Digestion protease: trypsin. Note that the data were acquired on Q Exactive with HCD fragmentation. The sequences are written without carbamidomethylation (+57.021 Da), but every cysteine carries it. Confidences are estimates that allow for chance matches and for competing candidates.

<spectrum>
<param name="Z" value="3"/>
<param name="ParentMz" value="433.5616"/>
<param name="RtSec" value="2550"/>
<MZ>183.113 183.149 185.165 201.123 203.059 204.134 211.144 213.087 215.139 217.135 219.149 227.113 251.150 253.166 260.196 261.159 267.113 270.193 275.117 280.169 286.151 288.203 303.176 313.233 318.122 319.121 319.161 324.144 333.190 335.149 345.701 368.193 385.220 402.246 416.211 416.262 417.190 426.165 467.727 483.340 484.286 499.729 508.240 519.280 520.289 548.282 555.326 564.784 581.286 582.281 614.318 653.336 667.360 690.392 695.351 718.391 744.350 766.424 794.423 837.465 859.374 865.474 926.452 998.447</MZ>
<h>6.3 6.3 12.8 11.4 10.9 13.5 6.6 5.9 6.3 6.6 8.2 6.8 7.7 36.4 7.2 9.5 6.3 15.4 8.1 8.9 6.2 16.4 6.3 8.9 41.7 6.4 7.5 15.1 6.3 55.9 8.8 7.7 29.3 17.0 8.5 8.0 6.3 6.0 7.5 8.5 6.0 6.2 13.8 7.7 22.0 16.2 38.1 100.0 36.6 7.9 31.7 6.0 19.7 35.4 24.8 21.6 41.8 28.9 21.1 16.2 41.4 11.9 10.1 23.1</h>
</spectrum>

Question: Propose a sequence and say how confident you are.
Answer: AVIRDYFVCR
Confidence in the match: 99%

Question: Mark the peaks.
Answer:
335.15 y2
581.29 y4
744.35 y5
859.37 y6
508.24 y7++
564.78 y8++
614.32 y9++
555.33 b5
718.39 b6
318.12 y2-NH3
417.19 y3-NH3
998.45 y7-NH3
499.73 y7-NH3++
690.39 a6
270.19 internal IR
385.22 internal IRD
426.17 internal DYF
484.29 internal VIRD
548.28 internal IRDY